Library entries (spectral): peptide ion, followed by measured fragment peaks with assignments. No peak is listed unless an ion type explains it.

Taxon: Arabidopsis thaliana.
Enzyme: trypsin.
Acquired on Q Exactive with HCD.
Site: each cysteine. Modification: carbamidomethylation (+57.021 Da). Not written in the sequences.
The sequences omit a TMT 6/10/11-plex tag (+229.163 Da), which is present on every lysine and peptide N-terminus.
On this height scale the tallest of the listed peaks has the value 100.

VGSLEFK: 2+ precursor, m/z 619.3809
230.170 100 [cleaved tag]
301.243 37 [a1]
329.238 31 [b1]
376.274 29 [y1]
386.259 11 [b2]
445.297 7 [a3]
473.290 21 [b3]
523.343 41 [y2]
558.379 9 [a4]
586.375 17 [b4]
610.373 10 [p-18^2]
652.386 21 [y3]
715.418 42 [b5]
765.468 15 [y4]
834.488 7 [y5-18]
852.495 14 [y5]
862.488 16 [b6]
909.523 76 [y6]
Est. probability: 0.99

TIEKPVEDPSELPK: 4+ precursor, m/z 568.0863
230.170 10 [cleaved tag]
237.167 26 [y2^2]
296.122 3 [internal PSE-18]
314.134 2 [internal PSE]
376.275 19 [y1]
441.197 2 [internal PVED]
465.804 22 [b4^2]
473.327 100 [y2]
563.865 12 [b6^2]
573.349 3 [b3]
586.412 5 [y3]
628.385 16 [b7^2]
676.894 4 [b8-18^2]
685.899 95 [b8^2]
715.458 3 [y4]
734.423 3 [b9^2]
768.935 24 [b10-18^2]
777.941 16 [b10^2]
833.457 9 [b11-18^2]
842.463 35 [b11^2]
930.597 2 [b4]
Est. probability: 0.99

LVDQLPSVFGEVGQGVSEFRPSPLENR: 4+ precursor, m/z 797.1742
120.081 24 [imm. F]
167.080 20 [internal PS-18]
175.117 13 [y1]
185.090 17 [internal PS]
230.168 13 [cleaved tag]
266.147 14 [y4^2]
289.159 14 [y2]
557.351 34 [b3]
685.408 100 [b4]
744.379 19 [y13^2]
808.411 15 [y14^2]
812.420 17 [y7]
836.920 79 [y15^2]
886.452 39 [y16^2]
950.982 13 [y17^2]
951.476 20 [y17^2 13C]
964.557 17 [b7-18]
970.975 13 [y18-17^2]
979.486 93 [y18^2]
982.571 12 [b7]
1044.528 12 [y19-17^2]
1053.023 66 [y19^2]
1053.521 99 [y19^2 13C]
1081.636 16 [b8]
1102.543 12 [y20^2]
1146.053 12 [y21^2]
1146.565 22 [y21^2 13C]
1194.600 42 [y22^2]
Est. probability: 0.99

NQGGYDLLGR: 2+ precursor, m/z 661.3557
158.091 9 [y1-17]
175.117 24 [y1]
215.111 12 [y2-17]
230.169 31 [cleaved tag]
232.137 8 [y2]
344.211 17 [b1]
345.222 7 [y3]
444.272 9 [a2]
458.308 73 [y4]
472.269 12 [b2]
586.308 9 [b4]
652.838 35 [p-17^2]
847.360 8 [b6-17]
850.439 22 [y8]
864.405 100 [b6]
961.484 9 [y9-17]
977.492 30 [b7]
1090.566 11 [b8]
1147.578 14 [b9]
1148.571 17 [b9 13C]
Est. probability: 0.99

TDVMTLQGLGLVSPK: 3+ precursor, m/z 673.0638
143.117 7 [internal GL-28]
171.111 9 [internal GL]
186.086 6 [internal QG]
230.170 22 [cleaved tag]
237.166 10 [y2^2]
376.274 49 [y1]
446.243 11 [b2]
473.328 100 [y2]
545.312 19 [b3]
560.360 75 [y3]
659.431 48 [y4]
676.353 31 [b4]
759.390 34 [b5-18]
777.399 59 [b5]
829.532 24 [y6]
872.473 13 [b6-18]
890.488 29 [b6]
1018.547 22 [b7]
1075.561 40 [b8]
1245.663 16 [b10]
Est. probability: 0.99